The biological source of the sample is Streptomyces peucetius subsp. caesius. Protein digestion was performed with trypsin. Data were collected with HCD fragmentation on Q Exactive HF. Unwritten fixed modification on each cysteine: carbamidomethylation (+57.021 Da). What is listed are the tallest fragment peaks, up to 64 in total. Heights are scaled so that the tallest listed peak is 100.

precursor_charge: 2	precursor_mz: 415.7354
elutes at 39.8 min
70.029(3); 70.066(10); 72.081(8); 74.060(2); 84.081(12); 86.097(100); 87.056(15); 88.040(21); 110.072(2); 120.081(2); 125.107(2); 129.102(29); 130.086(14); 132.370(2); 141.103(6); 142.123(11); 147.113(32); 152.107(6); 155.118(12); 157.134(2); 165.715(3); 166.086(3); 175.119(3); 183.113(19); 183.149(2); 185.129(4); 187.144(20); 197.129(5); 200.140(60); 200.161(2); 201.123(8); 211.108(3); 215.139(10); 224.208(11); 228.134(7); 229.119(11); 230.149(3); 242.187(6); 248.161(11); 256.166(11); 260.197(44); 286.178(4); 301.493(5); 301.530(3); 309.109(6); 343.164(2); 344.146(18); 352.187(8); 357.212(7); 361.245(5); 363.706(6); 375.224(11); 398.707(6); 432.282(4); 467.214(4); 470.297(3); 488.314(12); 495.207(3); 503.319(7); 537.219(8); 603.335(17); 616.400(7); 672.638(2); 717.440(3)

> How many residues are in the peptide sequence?
Length: 7 residues.

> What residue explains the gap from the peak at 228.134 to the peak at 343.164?
The difference is 115.030, which corresponds to aspartate (D), residue mass 115.027.

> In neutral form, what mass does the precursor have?
829.456 Da = 2 × (m/z − 1.00728).

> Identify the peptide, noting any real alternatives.
NLDLDLK, probability 98%

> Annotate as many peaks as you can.
Imm-K-NH3 at 84.081, Imm-L/I at 86.097, a1 at 87.056, Imm-D at 88.040, y1-H2O at 129.102, y1-NH3 at 130.086, y1 at 147.113, a2 at 200.140, LD-CO internal at 201.123, b2-NH3 at 211.108, b2 at 228.134, LD internal at 229.119, y2-H2O at 242.187, y2 at 260.197, b3 at 343.164, DLD internal at 344.146, y3-H2O at 357.212, y3 at 375.224, y4-H2O at 470.297, y5 at 603.335

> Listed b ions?
b2 and b3.

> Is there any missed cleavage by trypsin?
Count: 0.

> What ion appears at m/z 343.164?
The m/z 343.164 peak is b3, meaning the first 3 residues (NLD), charge 1+.

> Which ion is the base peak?
That's Imm-L/I at m/z 86.097, in other words the immonium ion of leucine or isoleucine.